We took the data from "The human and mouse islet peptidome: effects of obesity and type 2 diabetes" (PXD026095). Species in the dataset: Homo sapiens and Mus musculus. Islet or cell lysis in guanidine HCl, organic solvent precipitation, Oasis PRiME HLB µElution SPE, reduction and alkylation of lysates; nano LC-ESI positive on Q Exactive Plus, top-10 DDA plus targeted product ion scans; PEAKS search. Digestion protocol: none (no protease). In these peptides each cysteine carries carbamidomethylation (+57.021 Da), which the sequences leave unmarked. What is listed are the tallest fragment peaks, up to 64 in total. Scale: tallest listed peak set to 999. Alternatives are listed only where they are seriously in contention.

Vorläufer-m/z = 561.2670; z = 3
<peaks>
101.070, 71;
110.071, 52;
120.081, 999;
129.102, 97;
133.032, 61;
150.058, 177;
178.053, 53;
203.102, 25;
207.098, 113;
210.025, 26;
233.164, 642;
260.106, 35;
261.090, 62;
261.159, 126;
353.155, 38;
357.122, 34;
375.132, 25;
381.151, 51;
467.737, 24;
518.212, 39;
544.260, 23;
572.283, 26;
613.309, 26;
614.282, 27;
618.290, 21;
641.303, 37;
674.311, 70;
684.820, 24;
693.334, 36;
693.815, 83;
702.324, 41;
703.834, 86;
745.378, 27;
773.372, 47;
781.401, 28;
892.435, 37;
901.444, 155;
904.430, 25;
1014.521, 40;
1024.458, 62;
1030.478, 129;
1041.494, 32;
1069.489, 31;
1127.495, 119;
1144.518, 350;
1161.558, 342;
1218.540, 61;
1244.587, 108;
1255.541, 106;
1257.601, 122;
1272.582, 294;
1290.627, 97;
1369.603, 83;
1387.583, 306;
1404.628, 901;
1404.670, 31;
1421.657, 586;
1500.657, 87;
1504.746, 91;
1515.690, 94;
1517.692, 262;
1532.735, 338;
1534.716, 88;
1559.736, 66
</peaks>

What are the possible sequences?
FLGEGHHRVQENQM
ID confidence: near certain, 99%

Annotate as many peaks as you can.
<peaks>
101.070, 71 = imm. Q;
110.071, 52 = imm. H;
120.081, 999 = imm. F;
129.102, 97 = none;
133.032, 61 = none;
150.058, 177 = y1;
178.053, 53 = none;
203.102, 25 = none;
207.098, 113 = none;
210.025, 26 = none;
233.164, 642 = a2;
260.106, 35 = y2-H2O;
261.090, 62 = y2-NH3;
261.159, 126 = b2;
353.155, 38 = none;
357.122, 34 = none;
375.132, 25 = y3-NH3;
381.151, 51 = internal GEGH;
467.737, 24 = b8++;
518.212, 39 = none;
544.260, 23 = none;
572.283, 26 = b10-H2O++;
613.309, 26 = a6;
614.282, 27 = none;
618.290, 21 = y10++;
641.303, 37 = b6;
674.311, 70 = none;
684.820, 24 = none;
693.334, 36 = none;
693.815, 83 = none;
702.324, 41 = y12-H2O++;
703.834, 86 = none;
745.378, 27 = none;
773.372, 47 = none;
781.401, 28 = none;
892.435, 37 = none;
901.444, 155 = none;
904.430, 25 = y7;
1014.521, 40 = none;
1024.458, 62 = y8-NH3;
1030.478, 129 = none;
1041.494, 32 = y8;
1069.489, 31 = none;
1127.495, 119 = none;
1144.518, 350 = none;
1161.558, 342 = none;
1218.540, 61 = y10-NH3;
1244.587, 108 = none;
1255.541, 106 = none;
1257.601, 122 = none;
1272.582, 294 = none;
1290.627, 97 = b11;
1369.603, 83 = none;
1387.583, 306 = none;
1404.628, 901 = y12-NH3;
1404.670, 31 = b12;
1421.657, 586 = none;
1500.657, 87 = none;
1504.746, 91 = a13;
1515.690, 94 = b13-NH3;
1517.692, 262 = y13-NH3;
1532.735, 338 = b13;
1534.716, 88 = y13;
1559.736, 66 = none
</peaks>